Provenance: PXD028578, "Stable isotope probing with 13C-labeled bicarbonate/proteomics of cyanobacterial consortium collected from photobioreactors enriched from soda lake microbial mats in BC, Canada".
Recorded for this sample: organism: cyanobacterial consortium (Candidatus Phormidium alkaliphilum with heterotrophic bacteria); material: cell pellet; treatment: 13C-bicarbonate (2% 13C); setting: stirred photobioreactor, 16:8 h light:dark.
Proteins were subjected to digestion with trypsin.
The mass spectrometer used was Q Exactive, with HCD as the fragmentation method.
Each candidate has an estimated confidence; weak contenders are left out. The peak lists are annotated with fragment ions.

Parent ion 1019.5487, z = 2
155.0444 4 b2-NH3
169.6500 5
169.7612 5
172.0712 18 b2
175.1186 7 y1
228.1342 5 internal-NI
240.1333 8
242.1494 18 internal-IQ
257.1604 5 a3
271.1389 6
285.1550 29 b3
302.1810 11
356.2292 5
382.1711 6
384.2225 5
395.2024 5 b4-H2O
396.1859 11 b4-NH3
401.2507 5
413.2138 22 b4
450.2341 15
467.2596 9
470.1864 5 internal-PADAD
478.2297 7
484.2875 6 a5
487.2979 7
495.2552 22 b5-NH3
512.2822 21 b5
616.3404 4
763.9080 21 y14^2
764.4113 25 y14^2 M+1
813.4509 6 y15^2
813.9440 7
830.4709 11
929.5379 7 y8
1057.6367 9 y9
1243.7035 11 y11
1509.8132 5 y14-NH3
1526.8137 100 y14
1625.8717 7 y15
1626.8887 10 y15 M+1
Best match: GNIQVPADADKATLERLAR
Conf.: probable, 90%
Mods: none; Chemical formula: C86H148N28O29; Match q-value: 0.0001; Measured neutral mass: 2037.083 Da; Residues whose order the peaks leave open: G1-N2, P6-D8, A9-D10, A12-A18